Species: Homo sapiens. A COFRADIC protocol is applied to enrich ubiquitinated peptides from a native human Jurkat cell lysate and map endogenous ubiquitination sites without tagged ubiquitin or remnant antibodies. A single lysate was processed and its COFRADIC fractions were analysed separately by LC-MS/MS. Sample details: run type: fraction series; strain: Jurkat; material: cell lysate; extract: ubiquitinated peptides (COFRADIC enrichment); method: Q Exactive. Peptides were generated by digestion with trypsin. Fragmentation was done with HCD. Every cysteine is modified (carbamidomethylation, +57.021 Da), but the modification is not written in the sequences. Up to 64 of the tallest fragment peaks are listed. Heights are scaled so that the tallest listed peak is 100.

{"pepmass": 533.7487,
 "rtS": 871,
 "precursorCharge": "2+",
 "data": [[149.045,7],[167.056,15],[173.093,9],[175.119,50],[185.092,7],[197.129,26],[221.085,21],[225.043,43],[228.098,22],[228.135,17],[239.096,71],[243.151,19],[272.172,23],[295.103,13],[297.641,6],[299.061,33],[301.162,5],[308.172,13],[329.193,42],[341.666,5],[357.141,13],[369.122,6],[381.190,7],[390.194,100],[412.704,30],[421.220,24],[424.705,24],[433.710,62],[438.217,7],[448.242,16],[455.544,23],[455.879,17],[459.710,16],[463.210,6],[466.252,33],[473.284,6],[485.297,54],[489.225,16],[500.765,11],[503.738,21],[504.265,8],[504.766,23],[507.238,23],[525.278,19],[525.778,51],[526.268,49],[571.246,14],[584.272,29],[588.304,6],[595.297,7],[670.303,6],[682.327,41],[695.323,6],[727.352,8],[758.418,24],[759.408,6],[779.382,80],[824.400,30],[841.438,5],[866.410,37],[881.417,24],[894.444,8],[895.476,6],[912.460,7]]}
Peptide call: (ac)-ASSPSEHGPR, probability 0.99
Molecular formula: C43H67N15O17
Mass error: -1.0 ppm
Share of listed intensity explained: 37%
Bond coverage: 8 of 9
Residues the ladder does not order: A1-S2
Peak assignments:
y1 +R	175.119
y2 +P	272.172
y3 +G	329.193
y4 +H	466.252
y5 +E	595.297
y6 +S	682.327
y6^2	341.666
y7 +P	779.382
y7^2	390.194
y8 +S	866.410
y8^2	433.710
y4-H2O	448.242
y7-H2O^2	381.190
y8-H2O^2	424.705
a2	173.093